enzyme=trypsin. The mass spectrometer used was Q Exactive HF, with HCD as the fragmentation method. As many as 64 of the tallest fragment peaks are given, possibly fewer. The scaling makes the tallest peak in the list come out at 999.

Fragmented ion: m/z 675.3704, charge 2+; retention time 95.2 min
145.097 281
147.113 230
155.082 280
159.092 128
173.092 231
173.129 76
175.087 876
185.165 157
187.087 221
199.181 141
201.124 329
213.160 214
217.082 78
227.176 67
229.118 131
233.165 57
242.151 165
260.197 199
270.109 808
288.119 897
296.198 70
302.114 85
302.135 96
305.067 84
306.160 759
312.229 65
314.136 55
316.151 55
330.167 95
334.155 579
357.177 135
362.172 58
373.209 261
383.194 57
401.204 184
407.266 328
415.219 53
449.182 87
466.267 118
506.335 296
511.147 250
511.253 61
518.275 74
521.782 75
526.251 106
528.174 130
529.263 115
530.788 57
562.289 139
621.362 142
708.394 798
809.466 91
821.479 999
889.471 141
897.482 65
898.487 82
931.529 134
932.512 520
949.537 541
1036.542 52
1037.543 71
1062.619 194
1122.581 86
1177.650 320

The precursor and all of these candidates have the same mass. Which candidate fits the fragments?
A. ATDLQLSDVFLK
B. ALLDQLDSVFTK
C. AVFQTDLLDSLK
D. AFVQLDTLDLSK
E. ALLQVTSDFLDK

Answer: A
Matches among the b and y ions: 14 for A, 1 for B, 2 for C, 1 for D and 1 for E.

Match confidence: 99%
Fragment ions:
* 821.48 = y7
* 288.12 = b3
* 270.11 = b3-H2O
* 708.39 = y6
* 949.54 = y8
* 932.51 = y8-NH3
* 201.12 = internal-LS
* 407.27 = y3
* 1177.65 = y10
* 506.34 = y4
* 145.10 = a2
* 155.08 = b2-H2O
* 373.21 = a4
* 173.09 = b2
* 147.11 = y1
* 260.20 = y2
* 1062.62 = y9
* 401.20 = b4
* 242.15 = internal-LQ
* 621.36 = y5
* 357.18 = internal-DLQ
* 931.53 = y8-H2O
* 229.12 = internal-DL
* 466.27 = y8-H2O^2
* 529.26 = b5
* 302.14 = internal-SDV
* 330.17 = internal-TDL
* 217.08 = internal-TD
* 173.13 = internal-LS-CO
* 511.25 = b5-H2O
* 362.17 = internal-DVF
* 383.19 = b4-H2O
* 316.15 = internal-LSD
* 415.22 = internal-LSDV